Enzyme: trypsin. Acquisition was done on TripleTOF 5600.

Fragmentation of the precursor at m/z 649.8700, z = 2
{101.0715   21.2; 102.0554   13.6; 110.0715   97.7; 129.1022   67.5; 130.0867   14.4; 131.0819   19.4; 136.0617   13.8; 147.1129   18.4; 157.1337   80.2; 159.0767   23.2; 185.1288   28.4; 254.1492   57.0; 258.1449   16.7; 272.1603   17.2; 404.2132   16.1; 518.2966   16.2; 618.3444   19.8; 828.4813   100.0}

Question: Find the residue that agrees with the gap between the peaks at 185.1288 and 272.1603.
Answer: The spacing of 87.0315 matches serine (S), whose residue mass is 87.0320.

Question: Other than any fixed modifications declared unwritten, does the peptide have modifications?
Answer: No, none.

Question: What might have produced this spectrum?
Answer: AISAQPITLEQK (prob. 0.99)

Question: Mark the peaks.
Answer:
imm Q: 101.0715
imm E: 102.0554
y1-H2O: 129.1022
y1-NH3: 130.0867
internal SA-CO: 131.0819
y1: 147.1129
a2: 157.1337
internal SA: 159.0767
b2: 185.1288
b3-H2O: 254.1492
y2-NH3: 258.1449
b3: 272.1603
y3: 404.2132
y5: 618.3444
y7: 828.4813

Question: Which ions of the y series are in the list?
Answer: y1, y3, y5 and y7.